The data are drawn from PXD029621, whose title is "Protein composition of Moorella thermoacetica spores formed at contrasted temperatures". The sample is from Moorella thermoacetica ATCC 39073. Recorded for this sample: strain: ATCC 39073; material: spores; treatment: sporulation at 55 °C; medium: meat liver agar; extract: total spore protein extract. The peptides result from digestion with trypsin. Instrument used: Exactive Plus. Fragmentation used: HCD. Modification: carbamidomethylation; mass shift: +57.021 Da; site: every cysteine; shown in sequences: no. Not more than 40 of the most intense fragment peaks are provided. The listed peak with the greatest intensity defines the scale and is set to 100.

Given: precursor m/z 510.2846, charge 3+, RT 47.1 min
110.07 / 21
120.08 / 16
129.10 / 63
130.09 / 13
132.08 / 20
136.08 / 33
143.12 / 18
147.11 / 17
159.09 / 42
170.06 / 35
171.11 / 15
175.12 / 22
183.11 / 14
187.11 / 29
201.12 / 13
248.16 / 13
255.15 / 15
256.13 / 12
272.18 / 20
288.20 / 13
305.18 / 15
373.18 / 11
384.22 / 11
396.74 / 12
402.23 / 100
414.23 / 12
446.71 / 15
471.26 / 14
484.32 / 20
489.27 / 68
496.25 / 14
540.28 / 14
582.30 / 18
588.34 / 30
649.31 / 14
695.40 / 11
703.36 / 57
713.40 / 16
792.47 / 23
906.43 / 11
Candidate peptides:
1. WLKEVGLDVSPGTK (99%)
Modified residues: none; Theoretical neutral mass: 1527.8297 Da; Precursor mass error: +1.5 ppm; Explained intensity: 62%; Protein: Xylose import ATP-binding protein XylG (xylG, Q2RGX2); Protein positions: 127-140; Protein's organism: Moorella thermoacetica; Measured neutral mass: 1527.832 Da
Identified fragments:
ion	m/z
y1-H2O+	129.10
y1-NH3+	130.09
internal GL-CO	143.12
y1+	147.11
immonium W	159.09
internal GL	171.11
internal VS	187.11
y2+	248.16
internal PGT	256.13
a2+	272.18
y3+	305.18
y4-H2O+	384.22
y4+	402.23
internal KEVG	414.23
b8++	471.26
y5+	489.27
b4-NH3+	540.28
y6+	588.34
y7+	703.36
b6+	713.40